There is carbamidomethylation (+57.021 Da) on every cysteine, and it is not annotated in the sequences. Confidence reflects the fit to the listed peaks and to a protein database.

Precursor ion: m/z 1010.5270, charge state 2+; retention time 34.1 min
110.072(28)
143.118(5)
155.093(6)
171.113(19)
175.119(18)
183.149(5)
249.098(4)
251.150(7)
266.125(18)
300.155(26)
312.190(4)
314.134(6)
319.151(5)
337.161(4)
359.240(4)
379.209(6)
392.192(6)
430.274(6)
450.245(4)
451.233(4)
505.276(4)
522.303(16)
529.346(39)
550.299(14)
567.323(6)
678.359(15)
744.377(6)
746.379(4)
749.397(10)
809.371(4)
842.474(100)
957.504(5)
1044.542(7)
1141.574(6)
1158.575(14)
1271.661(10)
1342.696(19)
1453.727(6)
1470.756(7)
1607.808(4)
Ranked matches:
1) VAEIHQALNSDPTDVAALR | 99%
Chemical formula: C86H142N26O30
Monoisotopic mass: 2019.0385 Da
Precursor error: +0.5 ppm
Explained intensity: 86%
Backbone bonds with an ion: 13 of 18
Observed mass: 2019.039 Da
Residues the ladder does not order: V1-A2, N9-S10, P12-D14, A17-L18
Peaks accounted for: y1 +R 175.119, y3 +AL 359.240, y4 +A 430.274, y5 +V 529.346, y8 +PTD 842.474, y9 +D 957.504, y11 +NS 1158.575, y12 +L 1271.661, y13 +A 1342.696, y14 +Q 1470.756, y15 +H 1607.808, b2 +VA 171.113, b3 +E 300.155, b5 +IH 550.299, b6 +Q 678.359, b7 +A 749.397, y14-NH3 1453.727, a2 143.118, a5 522.303, internal IH 251.150, internal HQ 266.125, internal DPT 314.134, internal HQA 337.161, internal IHQ 379.209, internal IHQA 450.245, internal AEIH 451.233, immonium H 110.072

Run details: Experimental condition: run type: standard. The experiment used HCD for fragmentation. The peptides are synthetic standards.